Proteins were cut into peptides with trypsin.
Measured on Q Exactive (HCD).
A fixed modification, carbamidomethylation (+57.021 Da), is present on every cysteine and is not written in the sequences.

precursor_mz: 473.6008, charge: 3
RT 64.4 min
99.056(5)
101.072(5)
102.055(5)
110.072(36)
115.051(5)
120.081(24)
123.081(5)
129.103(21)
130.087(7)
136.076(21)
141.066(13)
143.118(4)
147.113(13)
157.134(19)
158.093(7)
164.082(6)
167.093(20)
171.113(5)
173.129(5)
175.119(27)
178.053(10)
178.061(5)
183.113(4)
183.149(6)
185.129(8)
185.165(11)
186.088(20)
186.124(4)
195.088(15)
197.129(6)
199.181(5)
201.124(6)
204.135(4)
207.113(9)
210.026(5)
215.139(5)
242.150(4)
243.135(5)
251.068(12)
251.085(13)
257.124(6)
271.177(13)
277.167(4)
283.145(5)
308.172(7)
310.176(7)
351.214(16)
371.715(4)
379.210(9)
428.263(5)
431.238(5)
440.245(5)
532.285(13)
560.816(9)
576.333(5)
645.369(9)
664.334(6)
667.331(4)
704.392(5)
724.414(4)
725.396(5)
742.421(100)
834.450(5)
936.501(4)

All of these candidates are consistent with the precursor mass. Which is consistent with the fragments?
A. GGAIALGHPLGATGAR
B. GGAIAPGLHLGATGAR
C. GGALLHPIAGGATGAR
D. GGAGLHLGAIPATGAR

GGAIALGHPLGATGAR, listed as A. b and y ion matches: 10 for A, 6 for B, 5 for C and 3 for D.

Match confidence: 99%
Ion assignments: 110.07 is immonium H; 115.05 is b_2; 158.09 is a_3; 175.12 is y_1; 186.09 is b_3; 242.15 is GAI internal; 308.17 is LGH internal; 371.72 is y_8(2+); 379.21 is ALGH internal; 431.24 is y_9-18(2+); 440.25 is y_9(2+); 532.29 is y_6; 560.82 is y_12(2+); 645.37 is y_7; 724.41 is y_8-18; 725.40 is y_8-17; 742.42 is y_8; 936.50 is y_10